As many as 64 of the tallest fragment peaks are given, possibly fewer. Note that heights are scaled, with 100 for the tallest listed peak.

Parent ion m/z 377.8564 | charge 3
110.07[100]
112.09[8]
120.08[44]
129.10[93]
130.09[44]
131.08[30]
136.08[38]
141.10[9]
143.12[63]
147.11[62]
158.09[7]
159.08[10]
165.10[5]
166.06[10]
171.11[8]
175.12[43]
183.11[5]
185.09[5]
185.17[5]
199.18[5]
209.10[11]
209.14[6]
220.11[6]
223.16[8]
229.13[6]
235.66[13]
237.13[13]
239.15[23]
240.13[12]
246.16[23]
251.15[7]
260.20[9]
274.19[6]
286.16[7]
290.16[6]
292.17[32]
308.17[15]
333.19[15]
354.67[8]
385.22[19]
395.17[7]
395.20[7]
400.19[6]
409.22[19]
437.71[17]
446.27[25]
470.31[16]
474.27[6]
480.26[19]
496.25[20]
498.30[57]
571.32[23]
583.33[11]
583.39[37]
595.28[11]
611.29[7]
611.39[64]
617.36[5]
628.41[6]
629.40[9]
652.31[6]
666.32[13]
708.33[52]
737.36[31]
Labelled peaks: y1 +R 175.12, y2 +A 246.16, y3 +Y 409.22, y4 +A 480.26, y5 +D 595.28, y6 +A 666.32, y7 +A 737.36, y8^2 +H 437.71, b2 +SA 159.08, b4 +VH 395.20, b7 +AAD 652.31, y1-NH3 158.09, y2-NH3 229.13, b3-H2O 240.13, a2 131.08, internal-AVH 308.17, internal-HAAD 395.17, imm. H 110.07, imm. R-NH3 112.09, imm. Y 136.08
Possible identities:
1. SAVHAADAYAR (99%)
Mods: none | Formula: C48H74N16O16 | Theoretical neutral mass: 1130.5469 Da | Error: +0.4 ppm | Intensity explained: 32% | From protein: Acetolactate synthase (ilvB, A0A857DJV9) | Location: 77-87 | Precursor neutral mass: 1130.547 Da | Order taken from the database: S1-A2

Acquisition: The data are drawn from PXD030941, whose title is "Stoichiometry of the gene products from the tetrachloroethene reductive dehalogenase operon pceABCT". Organism(s): Dehalobacter restrictus. Proteins were subjected to digestion with trypsin. Spectra from Orbitrap Exploris 480, fragmentation method HCD.